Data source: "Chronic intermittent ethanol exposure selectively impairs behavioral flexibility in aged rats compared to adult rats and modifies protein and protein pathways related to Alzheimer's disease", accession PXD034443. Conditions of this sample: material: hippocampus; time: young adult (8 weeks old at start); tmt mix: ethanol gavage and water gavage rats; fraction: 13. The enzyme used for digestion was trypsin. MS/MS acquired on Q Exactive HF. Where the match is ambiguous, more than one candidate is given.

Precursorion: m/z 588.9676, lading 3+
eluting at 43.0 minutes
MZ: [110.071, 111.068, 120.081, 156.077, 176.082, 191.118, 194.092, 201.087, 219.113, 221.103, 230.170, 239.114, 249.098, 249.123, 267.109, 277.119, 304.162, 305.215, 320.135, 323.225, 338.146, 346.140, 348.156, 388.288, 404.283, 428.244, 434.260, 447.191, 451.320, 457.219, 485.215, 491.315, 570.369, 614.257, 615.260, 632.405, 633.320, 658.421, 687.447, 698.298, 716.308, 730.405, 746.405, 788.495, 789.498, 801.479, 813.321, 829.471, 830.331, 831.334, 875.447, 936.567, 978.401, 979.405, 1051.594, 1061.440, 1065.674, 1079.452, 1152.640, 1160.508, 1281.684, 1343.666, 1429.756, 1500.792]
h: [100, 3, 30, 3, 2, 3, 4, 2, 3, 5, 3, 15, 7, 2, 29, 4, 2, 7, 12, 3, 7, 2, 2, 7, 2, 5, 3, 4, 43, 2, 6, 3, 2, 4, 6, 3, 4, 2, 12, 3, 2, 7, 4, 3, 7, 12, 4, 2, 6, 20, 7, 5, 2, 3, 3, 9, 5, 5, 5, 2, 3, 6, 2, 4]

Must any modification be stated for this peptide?
Yes, modified as follows: a TMTpro tag on K12.

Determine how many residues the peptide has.
The peptide is 12 residues long.

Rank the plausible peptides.
HEAFETDFTVHK(tmtpro), secure, 99%

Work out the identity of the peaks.
Imm-H (110.071); y1 (451.320); Imm-F (120.081); b2 (267.109); a2 (239.114); b3-H2O (320.135); y3 (687.447); intact tag (305.215); b3 (338.146); b2-H2O (249.098); b4 (485.215); b7 (830.331); FE internal (277.119); b5 (614.257); AF-CO internal (191.118); y4 (788.495); AF internal (219.113); EAF internal (348.156); a4 (457.219); y2-H2O (570.369); EA internal (201.087); FT internal (249.123)

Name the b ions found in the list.
b2, b3, b4, b5 and b7.

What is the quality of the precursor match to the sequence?
The theoretical value, m/z 588.9674, yields a relative error of +0.4 ppm.